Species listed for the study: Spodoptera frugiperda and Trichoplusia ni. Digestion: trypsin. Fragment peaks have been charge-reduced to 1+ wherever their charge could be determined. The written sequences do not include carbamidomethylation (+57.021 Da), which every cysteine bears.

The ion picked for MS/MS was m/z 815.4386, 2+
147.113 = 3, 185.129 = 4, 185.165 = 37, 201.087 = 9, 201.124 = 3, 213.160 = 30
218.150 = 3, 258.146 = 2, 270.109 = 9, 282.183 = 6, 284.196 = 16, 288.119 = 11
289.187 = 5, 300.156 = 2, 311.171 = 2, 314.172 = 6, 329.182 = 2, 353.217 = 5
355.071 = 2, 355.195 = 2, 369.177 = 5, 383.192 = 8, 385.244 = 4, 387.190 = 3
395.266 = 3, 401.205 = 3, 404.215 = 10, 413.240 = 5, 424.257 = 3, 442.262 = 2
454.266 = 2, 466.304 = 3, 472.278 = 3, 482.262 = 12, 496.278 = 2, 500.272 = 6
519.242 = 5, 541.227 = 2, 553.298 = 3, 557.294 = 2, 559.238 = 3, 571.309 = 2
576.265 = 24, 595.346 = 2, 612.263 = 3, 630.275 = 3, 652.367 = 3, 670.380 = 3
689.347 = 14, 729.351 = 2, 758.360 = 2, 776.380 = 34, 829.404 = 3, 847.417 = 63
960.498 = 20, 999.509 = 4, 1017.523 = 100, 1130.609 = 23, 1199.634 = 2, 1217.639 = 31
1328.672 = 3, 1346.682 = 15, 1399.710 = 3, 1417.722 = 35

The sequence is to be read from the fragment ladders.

The precursor, m/z 815.4386 with charge state 2+, has neutral mass 1628.863 Da.

y ions: C-terminus first, starting mass water plus a proton (19.018):
y1 147.113: +128.095 = K
y2 218.150: +71.037 = A
y3 289.187: +71.037 = A
y4 404.215: +115.028 = D
y5 519.242: +115.027 = D
y6 576.265: +57.023 = G
y7 689.347: +113.082 = L/I
y8 776.380: +87.033 = S
y9 847.417: +71.037 = A
y10 960.498: +113.081 = L/I
y11 1017.523: +57.025 = G
y12 1130.609: +113.086 = L/I
y13 1217.639: +87.030 = S
y14 1346.682: +129.043 = E
y15 1417.722: +71.040 = A
What remains between the final y ion and the whole peptide (MH+)? 212.15 = a gap (could be L/I + V, in either order)

b series read N-terminus first; origin at a proton (1.007):
b2 213.160: +212.153 = a gap (could be L/I + V, in either order)
b3 284.196: +71.036 = A
b4 413.240: +129.044 = E
b5 500.272: +87.032 = S
b7 670.380: +170.108 = a gap (could be A + V, or G + L/I, in either order)

Combined: {212.153}AESLGLASLGDDAAK. These steps give only the mass of each gap. Any L could be I.

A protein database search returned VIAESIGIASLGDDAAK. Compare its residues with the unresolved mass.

212.153 Da is VI, whose residues add up to 212.152.
Peptide mass: 1628.862 Da (calculated).

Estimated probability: 99%
Fragment matches: y_1 at 147.113; int. IA at 185.129; a_2 at 185.165; int. AE at 201.087; y_2-NH3 at 201.124; b_2 at 213.160; y_2 at 218.150; int. SIG at 258.146; int. AES-H2O at 270.109; b_3 at 284.196; int. AES at 288.119; y_3 at 289.187; int. IAE at 314.172; int. GIAS at 329.182; a_4 at 385.244; y_4-NH3 at 387.190; int. IAES at 401.205; y_4 at 404.215; b_4 at 413.240; a_5 at 472.278; b_5-H2O at 482.262; b_5 at 500.272; y_5 at 519.242; y_12-NH3++ at 557.294; y_6-NH3 at 559.238; y_6 at 576.265; b_6-H2O at 595.346; b_7-H2O at 652.367; b_7 at 670.380; y_7 at 689.347; y_8 at 776.380; y_9-H2O at 829.404; y_9 at 847.417; y_10 at 960.498; y_11-H2O at 999.509; y_11 at 1017.523; y_12 at 1130.609; y_13-H2O at 1199.634; y_13 at 1217.639; y_14-H2O at 1328.672; y_14 at 1346.682; y_15-H2O at 1399.710; y_15 at 1417.722